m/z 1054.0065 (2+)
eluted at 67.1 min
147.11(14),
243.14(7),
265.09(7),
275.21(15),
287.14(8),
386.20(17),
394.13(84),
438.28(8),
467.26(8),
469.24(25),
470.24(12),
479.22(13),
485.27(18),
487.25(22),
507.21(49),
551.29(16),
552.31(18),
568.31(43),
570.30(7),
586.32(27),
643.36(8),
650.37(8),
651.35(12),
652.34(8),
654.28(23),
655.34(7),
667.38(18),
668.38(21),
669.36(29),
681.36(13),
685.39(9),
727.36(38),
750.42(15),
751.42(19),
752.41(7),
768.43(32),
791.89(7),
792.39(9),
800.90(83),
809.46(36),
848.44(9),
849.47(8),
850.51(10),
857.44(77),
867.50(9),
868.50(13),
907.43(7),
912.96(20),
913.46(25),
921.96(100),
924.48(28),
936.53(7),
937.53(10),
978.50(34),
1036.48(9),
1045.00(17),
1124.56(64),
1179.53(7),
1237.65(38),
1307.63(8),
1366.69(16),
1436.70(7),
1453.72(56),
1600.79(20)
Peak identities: [(147.11, "y1 +K"), (275.21, "y2 +K"), (438.28, "y3 +Y"), (552.31, "y4 +N"), (681.36, "y5 +E"), (809.46, "y6 +K"), (924.48, "y7 +D"), (1124.56, "y9 +AE"), (1237.65, "y10 +L"), (1366.69, "y11 +E"), (1453.72, "y12 +S"), (727.36, "y12++"), (1600.79, "y13 +F"), (800.90, "y13++"), (857.44, "y14++ +L"), (921.96, "y15++ +E"), (978.50, "y16++ +L"), (265.09, "b2 +C[Trioxidation]L"), (394.13, "b3 +E"), (507.21, "b4 +L"), (654.28, "b5 +F"), (1436.70, "y12-NH3"), (791.89, "y13-H2O++"), (792.39, "y13-NH3++"), (848.44, "y14-H2O++"), (912.96, "y15-H2O++"), (1036.48, "b9-H2O"), (479.22, "a4"), (1045.00, "prec-H2O++"), (243.14, "LE internal"), (913.46, "y15-H2O++ iso1")]
Leading candidate: C[Trioxidation]LELFSELAEDKENYKK
Confidence: 0.90
Not ruled out: n/a
Modifications: trioxidation on C1 | Elemental formula: C91H143N21O34S | Monoisotopic mass: 2105.9827 Da | Share of listed intensity explained: 67% | Cleavages seen: 15 of 16 | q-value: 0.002 | Protein: Heat shock protein HSP 90-beta (HSP90AB1, P08238) | Location: 412-428

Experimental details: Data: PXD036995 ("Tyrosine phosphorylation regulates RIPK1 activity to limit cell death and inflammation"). The analysed material came from Homo sapiens. Proteins were subjected to digestion with trypsin. Mass spectrometer: Orbitrap Fusion. Fragmentation method: HCD.